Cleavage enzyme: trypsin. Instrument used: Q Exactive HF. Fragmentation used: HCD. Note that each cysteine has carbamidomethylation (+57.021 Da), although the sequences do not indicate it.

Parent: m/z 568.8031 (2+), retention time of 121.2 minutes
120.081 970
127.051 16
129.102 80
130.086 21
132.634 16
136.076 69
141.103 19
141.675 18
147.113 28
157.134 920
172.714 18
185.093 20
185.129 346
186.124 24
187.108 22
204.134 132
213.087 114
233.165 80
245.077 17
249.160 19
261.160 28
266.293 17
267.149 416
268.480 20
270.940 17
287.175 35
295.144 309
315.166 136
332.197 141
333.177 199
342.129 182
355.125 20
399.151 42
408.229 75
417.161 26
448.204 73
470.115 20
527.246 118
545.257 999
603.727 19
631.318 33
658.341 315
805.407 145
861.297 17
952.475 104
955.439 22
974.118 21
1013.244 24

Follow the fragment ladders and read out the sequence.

The 2+ precursor at m/z 568.8031 corresponds to a neutral mass of 1135.592 Da.

y ladder, starting at 19.018 for water plus a proton, read from the C-terminus:
y1 147.113: +128.095 = K
y2 204.134: +57.021 = G
y3 333.177: +129.043 = E
y4 448.204: +115.027 = D
y5 545.257: +97.053 = P
y6 658.341: +113.084 = L/I
y7 805.407: +147.066 = F
y8 952.475: +147.068 = F
Gap from the last y ion to MH+: 184.12 = a gap (could be A + L/I, in either order)

Take a proton (1.007) as the start and read the b series from the N-terminus:
b2 185.129: +184.122 = a gap (could be A + L/I, in either order)
b3 332.197: +147.068 = F

These steps get as far as <gap 184.122>FFLPDEGK, leaving the gaps open. Leu and Ile weigh the same, so both are written L.

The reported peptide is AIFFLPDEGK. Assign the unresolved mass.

AI weighs 184.121, for the gap of 184.122.
Whole peptide: calculated 1135.591 Da, measured 1135.592.

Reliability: near certain, 99%
Fragment matches:
120.081 imm F
129.102 y1-18
130.086 y1-17
147.113 y1
157.134 a2
185.093 internal PD-28
185.129 b2
186.124 y2-18
187.108 y2-17
204.134 y2
213.087 internal PD
233.165 internal IF-28
245.077 internal DE
261.160 internal IF
267.149 internal FF-28
295.144 internal FF
315.166 y3-18
332.197 b3
333.177 y3
342.129 internal PDE
399.151 internal PDEG
408.229 internal IFF
448.204 y4
527.246 y5-18
545.257 y5
658.341 y6
805.407 y7
952.475 y8